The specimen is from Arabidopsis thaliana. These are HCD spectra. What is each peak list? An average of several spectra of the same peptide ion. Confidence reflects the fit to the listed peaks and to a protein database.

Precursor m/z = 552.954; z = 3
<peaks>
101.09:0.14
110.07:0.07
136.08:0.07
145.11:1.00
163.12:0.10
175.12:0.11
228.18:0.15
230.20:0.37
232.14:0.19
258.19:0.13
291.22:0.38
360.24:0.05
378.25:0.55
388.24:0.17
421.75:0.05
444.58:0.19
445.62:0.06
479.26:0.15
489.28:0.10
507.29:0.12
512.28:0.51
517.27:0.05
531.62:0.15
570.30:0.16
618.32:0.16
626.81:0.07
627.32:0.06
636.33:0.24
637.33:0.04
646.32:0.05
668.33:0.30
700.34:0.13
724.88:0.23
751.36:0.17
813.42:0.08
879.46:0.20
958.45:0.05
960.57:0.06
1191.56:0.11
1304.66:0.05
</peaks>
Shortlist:
1. [iTRAQ4plex]-IM[Oxidation]NDK[iTRAQ4plex]DEESK[iTRAQ4plex]	secure, 99%
Elemental formula: C60[13C]9H117N16[15N]3O25S; Monoisotopic mass: 1655.8402 Da; Bond coverage: 8 of 9; Protein's organism: Arabidopsis thaliana
Peak labels: y1 (291.22), y2 (378.25), y3 (507.29), y4 (636.33), y5 (751.36), y6++ (512.28), y8++ (626.81), y9++ (700.34), b1 (258.19), y2-H2O (360.24), y3-H2O (489.28), y4-H2O (618.32), y9-CH4SO++ (668.33), b4-CH4SO (570.30), a1 (230.20), p-CH4SO+++ (531.62), internal-DK[iTRAQ4plex] (388.24), internal-K[iTRAQ4plex]DE (517.27), internal-K[iTRAQ4plex]DEE (646.32), whole tag (145.11), y8++ iso1 (627.32), y4 iso1 (637.33)